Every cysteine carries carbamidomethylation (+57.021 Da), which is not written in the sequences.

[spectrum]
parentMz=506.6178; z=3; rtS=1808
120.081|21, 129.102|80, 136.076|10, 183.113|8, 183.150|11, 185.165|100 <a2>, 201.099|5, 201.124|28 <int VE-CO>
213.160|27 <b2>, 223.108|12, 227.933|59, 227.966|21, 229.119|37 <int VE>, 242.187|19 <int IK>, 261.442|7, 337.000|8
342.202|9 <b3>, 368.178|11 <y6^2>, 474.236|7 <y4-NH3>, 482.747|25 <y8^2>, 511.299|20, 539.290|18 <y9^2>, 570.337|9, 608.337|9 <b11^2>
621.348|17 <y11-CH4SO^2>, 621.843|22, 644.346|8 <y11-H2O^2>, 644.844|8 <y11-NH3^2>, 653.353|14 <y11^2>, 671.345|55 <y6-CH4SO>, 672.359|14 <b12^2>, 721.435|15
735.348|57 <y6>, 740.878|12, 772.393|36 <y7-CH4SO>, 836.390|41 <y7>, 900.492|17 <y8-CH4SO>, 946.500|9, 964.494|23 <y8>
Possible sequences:
* LVEVIKTPM[+15.9949]TSQR - 99%
Modified residues: oxidation on M9 | Chemical formula: C65H116N18O21S | Calculated mass: 1516.8283 Da | Explained intensity: 64% | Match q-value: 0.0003 | Order not fixed by the main ion series: L1-V2, P8-S11

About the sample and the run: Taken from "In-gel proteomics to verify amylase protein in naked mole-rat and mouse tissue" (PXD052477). Organisms in this study: Mus musculus and Heterocephalus glaber. Recorded for this sample: extract: in-gel tryptic digest. The peptides result from digestion with trypsin. The spectra come from Orbitrap Exploris 480, and fragmentation was by HCD.